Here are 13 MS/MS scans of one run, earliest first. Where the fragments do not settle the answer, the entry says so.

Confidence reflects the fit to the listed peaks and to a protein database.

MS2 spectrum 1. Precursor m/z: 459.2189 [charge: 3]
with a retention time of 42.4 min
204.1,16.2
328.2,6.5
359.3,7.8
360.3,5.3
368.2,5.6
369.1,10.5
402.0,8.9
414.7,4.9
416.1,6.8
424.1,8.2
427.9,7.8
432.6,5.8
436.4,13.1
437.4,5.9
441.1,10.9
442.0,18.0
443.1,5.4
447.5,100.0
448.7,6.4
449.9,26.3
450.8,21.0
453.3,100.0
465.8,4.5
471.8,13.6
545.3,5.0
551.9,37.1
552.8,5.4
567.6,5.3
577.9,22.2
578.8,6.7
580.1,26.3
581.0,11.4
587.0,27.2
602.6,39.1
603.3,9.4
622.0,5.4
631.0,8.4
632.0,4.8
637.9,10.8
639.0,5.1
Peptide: no confident match

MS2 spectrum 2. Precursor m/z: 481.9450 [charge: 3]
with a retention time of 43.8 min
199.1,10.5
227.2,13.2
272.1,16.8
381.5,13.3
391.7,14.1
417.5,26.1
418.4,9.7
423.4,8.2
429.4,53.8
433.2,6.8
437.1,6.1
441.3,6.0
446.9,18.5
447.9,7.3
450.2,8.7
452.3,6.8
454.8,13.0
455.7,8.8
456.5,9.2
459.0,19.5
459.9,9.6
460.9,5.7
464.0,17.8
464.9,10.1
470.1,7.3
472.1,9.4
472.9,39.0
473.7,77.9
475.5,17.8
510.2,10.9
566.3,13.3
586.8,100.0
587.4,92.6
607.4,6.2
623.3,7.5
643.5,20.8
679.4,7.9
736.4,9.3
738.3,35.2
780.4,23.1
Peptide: SALPIKPGGEVTFK (0.70)
Fragment ions:
199.1,10.5 = n/a
227.2,13.2 = n/a
272.1,16.8 = b3
381.5,13.3 = n/a
391.7,14.1 = y11(3+)
417.5,26.1 = n/a
418.4,9.7 = n/a
423.4,8.2 = n/a
429.4,53.8 = y12(3+)
433.2,6.8 = n/a
437.1,6.1 = n/a
441.3,6.0 = n/a
446.9,18.5 = n/a
447.9,7.3 = n/a
450.2,8.7 = n/a
452.3,6.8 = n/a
454.8,13.0 = n/a
455.7,8.8 = n/a
456.5,9.2 = n/a
459.0,19.5 = n/a
459.9,9.6 = n/a
460.9,5.7 = n/a
464.0,17.8 = n/a
464.9,10.1 = n/a
470.1,7.3 = n/a
472.1,9.4 = n/a
472.9,39.0 = y9-H2O(2+)
473.7,77.9 = n/a
475.5,17.8 = n/a
510.2,10.9 = n/a
566.3,13.3 = n/a
586.8,100.0 = y11(2+)
587.4,92.6 = n/a
607.4,6.2 = n/a
623.3,7.5 = y5
643.5,20.8 = y12(2+)
679.4,7.9 = n/a
736.4,9.3 = n/a
738.3,35.2 = n/a
780.4,23.1 = n/a

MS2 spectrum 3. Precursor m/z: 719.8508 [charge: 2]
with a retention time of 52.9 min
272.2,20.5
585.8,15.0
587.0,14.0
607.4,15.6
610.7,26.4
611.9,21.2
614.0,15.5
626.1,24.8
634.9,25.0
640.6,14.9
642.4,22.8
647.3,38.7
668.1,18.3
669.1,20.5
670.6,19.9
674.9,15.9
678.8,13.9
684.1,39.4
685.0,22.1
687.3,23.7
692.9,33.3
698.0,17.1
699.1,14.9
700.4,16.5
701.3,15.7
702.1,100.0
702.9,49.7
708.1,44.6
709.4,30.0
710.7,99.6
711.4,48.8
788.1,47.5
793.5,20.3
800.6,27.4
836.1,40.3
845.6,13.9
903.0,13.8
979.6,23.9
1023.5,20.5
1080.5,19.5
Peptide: VASTGTEADFVWR (0.85)
Modified residues: none; Formula: C64H95N17O21; Order not fixed by the main ion series: S3-T4, T6-E7, A8-D9, V11-R13
Fragment ions:
272.2,20.5 = n/a
585.8,15.0 = n/a
587.0,14.0 = n/a
607.4,15.6 = y4
610.7,26.4 = n/a
611.9,21.2 = n/a
614.0,15.5 = n/a
626.1,24.8 = n/a
634.9,25.0 = y11(2+)
640.6,14.9 = n/a
642.4,22.8 = n/a
647.3,38.7 = n/a
668.1,18.3 = n/a
669.1,20.5 = n/a
670.6,19.9 = y12(2+)
674.9,15.9 = n/a
678.8,13.9 = n/a
684.1,39.4 = n/a
685.0,22.1 = n/a
687.3,23.7 = n/a
692.9,33.3 = n/a
698.0,17.1 = n/a
699.1,14.9 = n/a
700.4,16.5 = n/a
701.3,15.7 = n/a
702.1,100.0 = n/a
702.9,49.7 = n/a
708.1,44.6 = n/a
709.4,30.0 = n/a
710.7,99.6 = precursor-H2O(2+)
711.4,48.8 = n/a
788.1,47.5 = n/a
793.5,20.3 = y6
800.6,27.4 = n/a
836.1,40.3 = n/a
845.6,13.9 = n/a
903.0,13.8 = n/a
979.6,23.9 = b10
1023.5,20.5 = y8
1080.5,19.5 = y9

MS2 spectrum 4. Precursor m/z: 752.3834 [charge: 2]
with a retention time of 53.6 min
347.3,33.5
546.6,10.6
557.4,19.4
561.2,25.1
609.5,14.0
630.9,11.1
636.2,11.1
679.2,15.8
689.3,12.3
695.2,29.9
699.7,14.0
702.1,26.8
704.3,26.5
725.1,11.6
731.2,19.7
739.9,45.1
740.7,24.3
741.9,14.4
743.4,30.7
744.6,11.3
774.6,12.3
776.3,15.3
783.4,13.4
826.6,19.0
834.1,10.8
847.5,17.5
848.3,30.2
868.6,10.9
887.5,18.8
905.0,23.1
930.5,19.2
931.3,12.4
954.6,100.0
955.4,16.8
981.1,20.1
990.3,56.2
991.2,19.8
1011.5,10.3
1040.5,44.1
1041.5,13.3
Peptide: ITEMVEEDPLTVK (0.40)
Fragment ions:
347.3,33.5 = y3
546.6,10.6 = n/a
557.4,19.4 = y5
561.2,25.1 = n/a
609.5,14.0 = n/a
630.9,11.1 = n/a
636.2,11.1 = n/a
679.2,15.8 = n/a
689.3,12.3 = n/a
695.2,29.9 = n/a
699.7,14.0 = n/a
702.1,26.8 = n/a
704.3,26.5 = n/a
725.1,11.6 = n/a
731.2,19.7 = n/a
739.9,45.1 = n/a
740.7,24.3 = n/a
741.9,14.4 = n/a
743.4,30.7 = precursor-H2O(2+)
744.6,11.3 = n/a
774.6,12.3 = n/a
776.3,15.3 = n/a
783.4,13.4 = y7-H2O
826.6,19.0 = n/a
834.1,10.8 = n/a
847.5,17.5 = n/a
848.3,30.2 = n/a
868.6,10.9 = n/a
887.5,18.8 = n/a
905.0,23.1 = n/a
930.5,19.2 = y8
931.3,12.4 = y8 isotope
954.6,100.0 = n/a
955.4,16.8 = n/a
981.1,20.1 = n/a
990.3,56.2 = n/a
991.2,19.8 = n/a
1011.5,10.3 = y9-H2O
1040.5,44.1 = n/a
1041.5,13.3 = n/a

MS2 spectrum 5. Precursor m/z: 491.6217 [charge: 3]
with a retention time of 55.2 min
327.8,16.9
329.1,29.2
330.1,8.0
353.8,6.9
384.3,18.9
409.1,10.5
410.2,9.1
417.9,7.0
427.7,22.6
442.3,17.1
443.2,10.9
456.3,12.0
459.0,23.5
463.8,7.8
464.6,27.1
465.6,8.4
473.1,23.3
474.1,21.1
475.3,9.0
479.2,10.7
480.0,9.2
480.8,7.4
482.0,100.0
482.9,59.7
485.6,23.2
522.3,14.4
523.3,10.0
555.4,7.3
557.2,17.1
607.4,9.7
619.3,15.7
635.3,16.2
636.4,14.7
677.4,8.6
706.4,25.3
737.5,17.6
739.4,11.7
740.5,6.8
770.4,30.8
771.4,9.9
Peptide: KPSPFPLSPYLVK (0.85)
Modified residues: none; Formula: C73H113N15O17; Order not fixed by the main ion series: K1-F5, Y10-K13
Fragment ions:
327.8,16.9 = b6(2+)
329.1,29.2 = n/a
330.1,8.0 = n/a
353.8,6.9 = y6(2+)
384.3,18.9 = b7(2+)
409.1,10.5 = n/a
410.2,9.1 = n/a
417.9,7.0 = n/a
427.7,22.6 = b8(2+)
442.3,17.1 = n/a
443.2,10.9 = n/a
456.3,12.0 = n/a
459.0,23.5 = y8(2+)
463.8,7.8 = n/a
464.6,27.1 = n/a
465.6,8.4 = n/a
473.1,23.3 = n/a
474.1,21.1 = n/a
475.3,9.0 = n/a
479.2,10.7 = n/a
480.0,9.2 = n/a
480.8,7.4 = n/a
482.0,100.0 = n/a
482.9,59.7 = n/a
485.6,23.2 = n/a
522.3,14.4 = y4
523.3,10.0 = n/a
555.4,7.3 = n/a
557.2,17.1 = b5
607.4,9.7 = n/a
619.3,15.7 = y5
635.3,16.2 = n/a
636.4,14.7 = n/a
677.4,8.6 = n/a
706.4,25.3 = y6
737.5,17.6 = n/a
739.4,11.7 = n/a
740.5,6.8 = n/a
770.4,30.8 = n/a
771.4,9.9 = n/a

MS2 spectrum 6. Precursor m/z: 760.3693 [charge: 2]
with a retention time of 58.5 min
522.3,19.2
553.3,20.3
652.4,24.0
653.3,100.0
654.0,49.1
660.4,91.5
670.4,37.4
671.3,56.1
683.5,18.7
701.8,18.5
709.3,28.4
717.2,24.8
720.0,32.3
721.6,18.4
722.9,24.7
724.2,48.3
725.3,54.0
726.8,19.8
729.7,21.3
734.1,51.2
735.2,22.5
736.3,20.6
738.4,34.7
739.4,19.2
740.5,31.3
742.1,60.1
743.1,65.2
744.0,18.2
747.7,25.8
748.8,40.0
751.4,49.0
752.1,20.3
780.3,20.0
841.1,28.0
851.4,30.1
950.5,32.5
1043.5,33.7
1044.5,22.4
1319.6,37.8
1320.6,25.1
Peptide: none found

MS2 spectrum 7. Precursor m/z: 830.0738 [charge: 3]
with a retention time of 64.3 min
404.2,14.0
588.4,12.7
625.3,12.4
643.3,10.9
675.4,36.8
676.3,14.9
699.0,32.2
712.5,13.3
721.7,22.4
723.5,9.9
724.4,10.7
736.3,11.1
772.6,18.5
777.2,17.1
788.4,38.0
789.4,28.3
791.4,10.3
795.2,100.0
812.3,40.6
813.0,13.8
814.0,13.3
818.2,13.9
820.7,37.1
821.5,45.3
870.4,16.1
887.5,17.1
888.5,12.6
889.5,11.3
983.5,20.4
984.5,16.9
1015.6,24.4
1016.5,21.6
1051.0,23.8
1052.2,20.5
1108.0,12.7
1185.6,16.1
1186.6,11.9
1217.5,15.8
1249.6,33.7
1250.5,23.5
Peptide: unknown

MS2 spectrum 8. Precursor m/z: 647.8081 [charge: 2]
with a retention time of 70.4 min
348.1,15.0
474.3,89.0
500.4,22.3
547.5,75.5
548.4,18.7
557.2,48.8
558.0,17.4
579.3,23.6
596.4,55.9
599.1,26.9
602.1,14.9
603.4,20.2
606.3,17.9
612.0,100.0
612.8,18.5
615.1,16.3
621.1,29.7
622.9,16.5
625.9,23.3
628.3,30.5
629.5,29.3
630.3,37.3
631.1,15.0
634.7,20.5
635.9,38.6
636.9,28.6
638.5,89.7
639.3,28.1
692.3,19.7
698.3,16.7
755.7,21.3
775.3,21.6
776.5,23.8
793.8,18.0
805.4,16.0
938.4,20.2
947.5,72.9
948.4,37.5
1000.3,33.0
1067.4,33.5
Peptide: NLEDMEQLFR (0.45)
Fragment ions:
348.1,15.0 = n/a
474.3,89.0 = n/a
500.4,22.3 = n/a
547.5,75.5 = n/a
548.4,18.7 = n/a
557.2,48.8 = n/a
558.0,17.4 = n/a
579.3,23.6 = n/a
596.4,55.9 = n/a
599.1,26.9 = n/a
602.1,14.9 = n/a
603.4,20.2 = b5
606.3,17.9 = n/a
612.0,100.0 = n/a
612.8,18.5 = n/a
615.1,16.3 = n/a
621.1,29.7 = n/a
622.9,16.5 = n/a
625.9,23.3 = n/a
628.3,30.5 = n/a
629.5,29.3 = n/a
630.3,37.3 = n/a
631.1,15.0 = n/a
634.7,20.5 = n/a
635.9,38.6 = n/a
636.9,28.6 = n/a
638.5,89.7 = precursor-H2O(2+)
639.3,28.1 = n/a
692.3,19.7 = y5
698.3,16.7 = n/a
755.7,21.3 = n/a
775.3,21.6 = n/a
776.5,23.8 = n/a
793.8,18.0 = n/a
805.4,16.0 = y6-H2O
938.4,20.2 = y7
947.5,72.9 = n/a
948.4,37.5 = n/a
1000.3,33.0 = n/a
1067.4,33.5 = y8

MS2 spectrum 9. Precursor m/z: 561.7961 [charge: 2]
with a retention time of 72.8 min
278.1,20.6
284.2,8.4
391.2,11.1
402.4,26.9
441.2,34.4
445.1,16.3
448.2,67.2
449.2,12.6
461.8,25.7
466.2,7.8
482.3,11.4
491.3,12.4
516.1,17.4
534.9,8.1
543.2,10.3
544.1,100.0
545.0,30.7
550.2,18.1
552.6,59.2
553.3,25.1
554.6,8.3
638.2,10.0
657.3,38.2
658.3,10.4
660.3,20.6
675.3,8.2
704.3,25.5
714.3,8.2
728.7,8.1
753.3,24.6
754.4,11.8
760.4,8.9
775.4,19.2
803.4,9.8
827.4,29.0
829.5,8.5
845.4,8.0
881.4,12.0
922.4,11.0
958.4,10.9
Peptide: EAFDVLGLMK (0.98)
Modified residues: none; Formula: C51H83N11O15S; Order not fixed by the main ion series: E1-A2, V5-L6, M9-K10
Fragment ions:
278.1,20.6 = y2
284.2,8.4 = n/a
391.2,11.1 = y3
402.4,26.9 = n/a
441.2,34.4 = n/a
445.1,16.3 = b4-H2O
448.2,67.2 = y4
449.2,12.6 = y4 isotope
461.8,25.7 = y8(2+)
466.2,7.8 = n/a
482.3,11.4 = n/a
491.3,12.4 = n/a
516.1,17.4 = n/a
534.9,8.1 = n/a
543.2,10.3 = n/a
544.1,100.0 = b5-H2O
545.0,30.7 = b5-H2O isotope
550.2,18.1 = n/a
552.6,59.2 = precursor-H2O(2+)
553.3,25.1 = n/a
554.6,8.3 = n/a
638.2,10.0 = n/a
657.3,38.2 = b6-H2O
658.3,10.4 = b6-H2O isotope
660.3,20.6 = y6
675.3,8.2 = b6
704.3,25.5 = a7
714.3,8.2 = b7-H2O
728.7,8.1 = n/a
753.3,24.6 = n/a
754.4,11.8 = n/a
760.4,8.9 = n/a
775.4,19.2 = y7
803.4,9.8 = n/a
827.4,29.0 = b8-H2O
829.5,8.5 = n/a
845.4,8.0 = b8
881.4,12.0 = n/a
922.4,11.0 = y8
958.4,10.9 = b9-H2O

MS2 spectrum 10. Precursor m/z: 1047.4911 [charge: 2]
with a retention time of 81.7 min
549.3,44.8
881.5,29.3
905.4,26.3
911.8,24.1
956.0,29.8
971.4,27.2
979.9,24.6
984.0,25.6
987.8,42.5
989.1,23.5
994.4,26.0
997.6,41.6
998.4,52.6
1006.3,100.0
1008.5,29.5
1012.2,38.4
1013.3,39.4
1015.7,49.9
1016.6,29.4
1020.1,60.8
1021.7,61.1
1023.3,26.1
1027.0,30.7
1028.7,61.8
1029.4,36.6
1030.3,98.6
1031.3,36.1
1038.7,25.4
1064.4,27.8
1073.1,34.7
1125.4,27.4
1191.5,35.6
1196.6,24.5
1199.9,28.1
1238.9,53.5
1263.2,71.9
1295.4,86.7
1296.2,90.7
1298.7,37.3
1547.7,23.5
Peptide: unidentified

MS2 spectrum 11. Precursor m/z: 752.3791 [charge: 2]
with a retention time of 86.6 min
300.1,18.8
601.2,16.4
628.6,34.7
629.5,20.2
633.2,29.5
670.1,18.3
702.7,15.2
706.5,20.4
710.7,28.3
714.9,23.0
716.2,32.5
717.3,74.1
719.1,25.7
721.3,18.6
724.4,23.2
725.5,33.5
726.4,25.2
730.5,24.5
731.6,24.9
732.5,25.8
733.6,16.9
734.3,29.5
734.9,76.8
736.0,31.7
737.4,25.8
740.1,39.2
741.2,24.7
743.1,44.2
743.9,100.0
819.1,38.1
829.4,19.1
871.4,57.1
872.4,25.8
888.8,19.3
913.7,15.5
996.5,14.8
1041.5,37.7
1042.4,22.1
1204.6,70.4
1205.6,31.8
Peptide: WLYGIFDDFVTK (0.80)
Fragment ions:
300.1,18.8 = b2
601.2,16.4 = n/a
628.6,34.7 = n/a
629.5,20.2 = n/a
633.2,29.5 = b5
670.1,18.3 = n/a
702.7,15.2 = n/a
706.5,20.4 = n/a
710.7,28.3 = n/a
714.9,23.0 = n/a
716.2,32.5 = n/a
717.3,74.1 = n/a
719.1,25.7 = n/a
721.3,18.6 = n/a
724.4,23.2 = y6
725.5,33.5 = n/a
726.4,25.2 = n/a
730.5,24.5 = n/a
731.6,24.9 = n/a
732.5,25.8 = n/a
733.6,16.9 = n/a
734.3,29.5 = n/a
734.9,76.8 = n/a
736.0,31.7 = n/a
737.4,25.8 = n/a
740.1,39.2 = n/a
741.2,24.7 = n/a
743.1,44.2 = precursor-H2O(2+)
743.9,100.0 = n/a
819.1,38.1 = n/a
829.4,19.1 = n/a
871.4,57.1 = y7
872.4,25.8 = y7 isotope
888.8,19.3 = n/a
913.7,15.5 = n/a
996.5,14.8 = n/a
1041.5,37.7 = y9
1042.4,22.1 = y9 isotope
1204.6,70.4 = y10
1205.6,31.8 = y10 isotope

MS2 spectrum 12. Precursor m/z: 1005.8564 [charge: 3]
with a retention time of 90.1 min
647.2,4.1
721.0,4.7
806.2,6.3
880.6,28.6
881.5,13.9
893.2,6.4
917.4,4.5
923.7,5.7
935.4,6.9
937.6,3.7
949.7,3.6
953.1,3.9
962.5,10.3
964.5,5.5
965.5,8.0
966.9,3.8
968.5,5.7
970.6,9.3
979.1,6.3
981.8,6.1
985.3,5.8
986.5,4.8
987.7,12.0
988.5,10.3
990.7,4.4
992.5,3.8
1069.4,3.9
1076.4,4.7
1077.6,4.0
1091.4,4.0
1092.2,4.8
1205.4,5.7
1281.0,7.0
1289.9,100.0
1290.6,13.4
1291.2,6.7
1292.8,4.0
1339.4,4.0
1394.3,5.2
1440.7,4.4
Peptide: LPQVPGELPTLNDWENHLTTIFPEVR (0.90)
Modified residues: none; Formula: C138H211N35O41; Order not fixed by the main ion series: L1-Q3, P5-T10, L11-L18, T19-I21, F22-R26
Fragment ions:
647.2,4.1 = y5
721.0,4.7 = n/a
806.2,6.3 = n/a
880.6,28.6 = n/a
881.5,13.9 = n/a
893.2,6.4 = n/a
917.4,4.5 = n/a
923.7,5.7 = n/a
935.4,6.9 = n/a
937.6,3.7 = n/a
949.7,3.6 = n/a
953.1,3.9 = n/a
962.5,10.3 = y8
964.5,5.5 = n/a
965.5,8.0 = n/a
966.9,3.8 = n/a
968.5,5.7 = n/a
970.6,9.3 = n/a
979.1,6.3 = n/a
981.8,6.1 = n/a
985.3,5.8 = n/a
986.5,4.8 = n/a
987.7,12.0 = n/a
988.5,10.3 = n/a
990.7,4.4 = n/a
992.5,3.8 = y16(2+)
1069.4,3.9 = n/a
1076.4,4.7 = n/a
1077.6,4.0 = n/a
1091.4,4.0 = n/a
1092.2,4.8 = n/a
1205.4,5.7 = n/a
1281.0,7.0 = n/a
1289.9,100.0 = y22(2+)
1290.6,13.4 = n/a
1291.2,6.7 = n/a
1292.8,4.0 = n/a
1339.4,4.0 = y23(2+)
1394.3,5.2 = n/a
1440.7,4.4 = n/a

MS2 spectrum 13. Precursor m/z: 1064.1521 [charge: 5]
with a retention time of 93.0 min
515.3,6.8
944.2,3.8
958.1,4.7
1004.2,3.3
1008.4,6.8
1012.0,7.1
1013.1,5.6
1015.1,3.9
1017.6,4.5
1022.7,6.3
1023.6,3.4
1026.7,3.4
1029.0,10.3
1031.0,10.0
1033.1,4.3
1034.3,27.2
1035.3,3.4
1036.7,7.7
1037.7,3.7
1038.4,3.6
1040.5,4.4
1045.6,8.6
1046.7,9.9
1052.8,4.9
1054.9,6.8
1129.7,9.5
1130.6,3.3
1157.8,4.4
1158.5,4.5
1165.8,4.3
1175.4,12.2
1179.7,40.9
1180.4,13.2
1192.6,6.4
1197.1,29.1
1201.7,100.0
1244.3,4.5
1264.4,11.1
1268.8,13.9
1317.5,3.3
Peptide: unidentified

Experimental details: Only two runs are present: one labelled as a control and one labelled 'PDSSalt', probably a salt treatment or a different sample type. The proteins underwent trypsin digestion. The experiment used CID for fragmentation. Expect fragment mass errors of up to 0.5 m/z.